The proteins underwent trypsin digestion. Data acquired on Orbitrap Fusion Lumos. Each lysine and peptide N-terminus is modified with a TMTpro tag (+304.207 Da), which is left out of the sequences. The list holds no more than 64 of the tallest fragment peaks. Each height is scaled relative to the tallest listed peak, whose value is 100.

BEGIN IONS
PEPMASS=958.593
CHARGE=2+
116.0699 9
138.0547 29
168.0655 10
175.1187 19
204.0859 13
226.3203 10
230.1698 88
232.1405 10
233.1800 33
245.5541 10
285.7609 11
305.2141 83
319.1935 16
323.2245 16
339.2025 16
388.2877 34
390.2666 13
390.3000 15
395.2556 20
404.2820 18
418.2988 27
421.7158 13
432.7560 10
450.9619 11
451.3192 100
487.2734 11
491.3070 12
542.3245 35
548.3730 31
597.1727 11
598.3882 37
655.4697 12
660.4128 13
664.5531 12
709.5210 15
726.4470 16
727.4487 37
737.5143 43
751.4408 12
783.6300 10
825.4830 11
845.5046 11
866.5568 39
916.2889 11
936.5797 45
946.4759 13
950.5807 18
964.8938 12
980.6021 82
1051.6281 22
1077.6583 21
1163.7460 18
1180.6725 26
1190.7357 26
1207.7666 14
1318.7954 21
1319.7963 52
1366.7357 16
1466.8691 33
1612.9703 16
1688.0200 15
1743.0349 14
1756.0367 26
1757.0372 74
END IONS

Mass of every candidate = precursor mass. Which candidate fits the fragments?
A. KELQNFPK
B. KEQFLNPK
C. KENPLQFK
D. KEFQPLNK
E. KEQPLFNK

KENPLQFK, candidate C.

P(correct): 99%
Marked peaks:
451.3192	y1
305.2141	intact tag
980.6021	b3
936.5797	y5
737.5143	b1
866.5568	b2
598.3882	y2
1190.7357	b5
1077.6583	b4
1318.7954	b6
726.4470	y3
339.2025	PLQ internal
709.5210	a1